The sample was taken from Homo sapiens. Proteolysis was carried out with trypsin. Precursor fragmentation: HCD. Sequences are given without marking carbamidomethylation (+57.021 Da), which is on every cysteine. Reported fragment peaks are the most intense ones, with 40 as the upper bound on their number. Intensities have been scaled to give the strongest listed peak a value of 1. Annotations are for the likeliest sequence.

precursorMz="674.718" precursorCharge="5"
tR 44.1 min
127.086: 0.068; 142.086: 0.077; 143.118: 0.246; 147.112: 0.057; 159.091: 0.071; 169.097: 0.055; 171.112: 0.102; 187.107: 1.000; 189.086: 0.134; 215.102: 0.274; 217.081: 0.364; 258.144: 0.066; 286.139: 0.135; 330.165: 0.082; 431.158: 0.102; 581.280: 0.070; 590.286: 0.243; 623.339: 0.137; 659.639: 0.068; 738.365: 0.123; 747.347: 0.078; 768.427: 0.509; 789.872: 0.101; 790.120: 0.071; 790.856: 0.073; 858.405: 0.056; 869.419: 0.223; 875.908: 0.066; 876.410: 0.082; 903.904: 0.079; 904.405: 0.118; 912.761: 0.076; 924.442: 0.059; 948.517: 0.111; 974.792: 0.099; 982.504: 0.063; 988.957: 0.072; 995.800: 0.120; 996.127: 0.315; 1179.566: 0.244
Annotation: 147.112 is y1 | 623.339 is y5 | 738.365 is y6 | 924.442 is y7 | 1179.566 is y10 | 590.286 is y10 2+ | 995.800 is y24 3+ | 215.102 is b2 | 286.139 is b3 | 581.280 is y10-H2O 2+ | 187.107 is a2 | 258.144 is a3 | 143.118 is int(VA-CO) | 171.112 is int(VA) | 159.091 is immonium W | 996.127 is y24 3+ M+1
Proposed sequence: DVAVSYYHFYHM[Oxidation]AKVHPEPGTWDSFLEK - 0.90
Mods: oxidation on M12
Elemental formula: C158H217N37O44S
Theoretical neutral mass: 3368.5601 Da
Bond coverage: 8 of 27
Source protein: Sulfotransferase 1A1 (SULT1A1, P50225)
Protein positions: 134-161
Organism: Homo sapiens
Measured neutral mass: 3368.554 Da